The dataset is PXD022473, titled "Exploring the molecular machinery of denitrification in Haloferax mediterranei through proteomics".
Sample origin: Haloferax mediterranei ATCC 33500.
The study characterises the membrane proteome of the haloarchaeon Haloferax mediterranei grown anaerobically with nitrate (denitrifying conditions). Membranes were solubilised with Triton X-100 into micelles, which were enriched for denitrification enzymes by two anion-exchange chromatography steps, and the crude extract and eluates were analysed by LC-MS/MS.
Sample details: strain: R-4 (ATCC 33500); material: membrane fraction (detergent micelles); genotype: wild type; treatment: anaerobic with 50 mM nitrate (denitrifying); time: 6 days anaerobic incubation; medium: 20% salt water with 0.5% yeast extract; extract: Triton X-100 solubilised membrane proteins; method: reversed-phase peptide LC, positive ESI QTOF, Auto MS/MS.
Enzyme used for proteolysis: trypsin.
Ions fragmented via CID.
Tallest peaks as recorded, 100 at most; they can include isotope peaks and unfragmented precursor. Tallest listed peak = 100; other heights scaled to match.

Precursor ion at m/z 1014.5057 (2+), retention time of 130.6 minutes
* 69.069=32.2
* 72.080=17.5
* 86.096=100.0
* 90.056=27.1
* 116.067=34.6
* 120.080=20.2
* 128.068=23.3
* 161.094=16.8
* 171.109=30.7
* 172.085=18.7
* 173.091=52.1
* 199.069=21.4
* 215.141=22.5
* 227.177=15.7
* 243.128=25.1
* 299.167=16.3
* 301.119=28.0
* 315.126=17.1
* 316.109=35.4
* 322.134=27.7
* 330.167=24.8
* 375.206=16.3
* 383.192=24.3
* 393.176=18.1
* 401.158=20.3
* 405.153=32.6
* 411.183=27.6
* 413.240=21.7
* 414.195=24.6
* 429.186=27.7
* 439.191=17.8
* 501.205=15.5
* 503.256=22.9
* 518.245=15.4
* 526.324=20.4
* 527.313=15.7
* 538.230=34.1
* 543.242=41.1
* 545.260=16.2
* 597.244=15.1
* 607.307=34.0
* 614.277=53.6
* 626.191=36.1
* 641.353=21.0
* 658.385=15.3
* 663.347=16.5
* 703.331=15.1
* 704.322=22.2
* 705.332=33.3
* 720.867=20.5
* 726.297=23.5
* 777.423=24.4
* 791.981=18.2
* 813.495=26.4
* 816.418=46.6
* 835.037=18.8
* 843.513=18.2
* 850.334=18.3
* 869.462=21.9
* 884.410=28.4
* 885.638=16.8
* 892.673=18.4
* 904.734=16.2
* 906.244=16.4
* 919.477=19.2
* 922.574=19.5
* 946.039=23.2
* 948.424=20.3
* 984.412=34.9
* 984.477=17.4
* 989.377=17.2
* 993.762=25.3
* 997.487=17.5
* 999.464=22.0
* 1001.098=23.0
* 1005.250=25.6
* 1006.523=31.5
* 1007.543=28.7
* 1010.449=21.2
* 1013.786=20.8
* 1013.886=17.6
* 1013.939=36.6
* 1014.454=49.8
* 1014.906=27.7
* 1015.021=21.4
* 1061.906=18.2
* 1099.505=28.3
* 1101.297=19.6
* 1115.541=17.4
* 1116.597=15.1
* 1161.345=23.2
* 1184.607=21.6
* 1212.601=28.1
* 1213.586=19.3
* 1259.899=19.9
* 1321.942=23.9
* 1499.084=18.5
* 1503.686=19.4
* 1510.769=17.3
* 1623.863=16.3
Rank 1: ELLGLDDIDDILGQIDEAA
Chance of being right: 98%
Modifications: none; Elemental formula: C87H142N20O35; Monoisotopic mass: 2026.9946 Da; Explained intensity: 19%; Bonds covered: 12 of 18; From protein: Phosphoesterase (hflC, I3R2N0); Organism: Haloferax mediterranei; Neutral mass: 2026.997 Da; Residues the ladder does not order: E1-G4, D7-I8, G13-Q14, D16-E17
Marked peaks: [(86.10, "imm(L/I)"), (90.06, "y1"), (161.09, "y2"), (215.14, "a2"), (413.24, "b4"), (518.25, "y5"), (526.32, "b5"), (641.35, "b6"), (703.33, "y7"), (816.42, "y8"), (869.46, "b8"), (984.48, "b9"), (1099.51, "b10"), (1184.61, "a11"), (1212.60, "b11"), (1510.77, "b14"), (1623.86, "b15")]